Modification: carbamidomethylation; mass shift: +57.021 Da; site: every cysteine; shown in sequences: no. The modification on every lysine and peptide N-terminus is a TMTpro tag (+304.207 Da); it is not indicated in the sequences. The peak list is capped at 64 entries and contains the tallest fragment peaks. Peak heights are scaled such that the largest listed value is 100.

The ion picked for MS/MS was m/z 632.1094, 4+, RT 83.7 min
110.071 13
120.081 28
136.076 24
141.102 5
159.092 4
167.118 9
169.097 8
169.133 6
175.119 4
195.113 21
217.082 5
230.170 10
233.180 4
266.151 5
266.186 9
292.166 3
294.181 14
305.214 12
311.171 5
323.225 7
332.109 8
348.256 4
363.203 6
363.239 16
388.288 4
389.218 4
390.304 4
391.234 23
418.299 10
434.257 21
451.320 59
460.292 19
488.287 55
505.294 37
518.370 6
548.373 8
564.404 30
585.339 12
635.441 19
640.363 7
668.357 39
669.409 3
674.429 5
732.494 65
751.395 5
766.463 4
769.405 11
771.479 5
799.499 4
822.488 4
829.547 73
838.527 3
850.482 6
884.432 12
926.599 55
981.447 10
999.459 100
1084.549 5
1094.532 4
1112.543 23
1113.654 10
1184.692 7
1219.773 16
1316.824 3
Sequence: EAYTDDLPPPPVPPPAIK, 99%
Modifications: only the fixed ones; Formula: C106[13C]14H187N21[15N]4O33; Monoisotopic mass: 2524.4074 Da; Precursor mass error: +0.4 ppm
Assignments: 136.076: imm Y | 141.102: internal PA-CO | 167.118: internal PP-CO | 169.097: internal PA | 195.113: internal PP | 217.082: internal TD | 266.151: internal PPA | 292.166: internal PPP | 294.181: internal PPV | 305.214: tag ion | 332.109: internal TDD | 363.203: internal PPPA | 389.218: internal PPPP | 391.234: internal PPPV | 434.257: b1 | 451.320: y1 | 488.287: internal PPPPV | 505.294: b2 | 564.404: y2 | 585.339: internal PPPPVP | 635.441: y3 | 640.363: a3 | 668.357: b3 | 732.494: y4 | 751.395: b4-H2O | 769.405: b4 | 829.547: y5 | 884.432: b5 | 926.599: y6 | 981.447: b6-H2O | 999.459: b6 | 1084.549: a7 | 1094.532: b7-H2O | 1112.543: b7 | 1219.773: y9 | 1316.824: y10

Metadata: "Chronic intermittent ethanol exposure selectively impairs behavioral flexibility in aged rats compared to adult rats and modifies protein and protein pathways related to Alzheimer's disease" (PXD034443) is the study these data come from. The sample was sourced from Rattus norvegicus. Sample details: material: hippocampus; time: young adult (8 weeks old at start); tmt mix: ethanol gavage and water gavage rats; fraction: 21. Protease for the digest: trypsin. Mass spectrometer used: Q Exactive HF.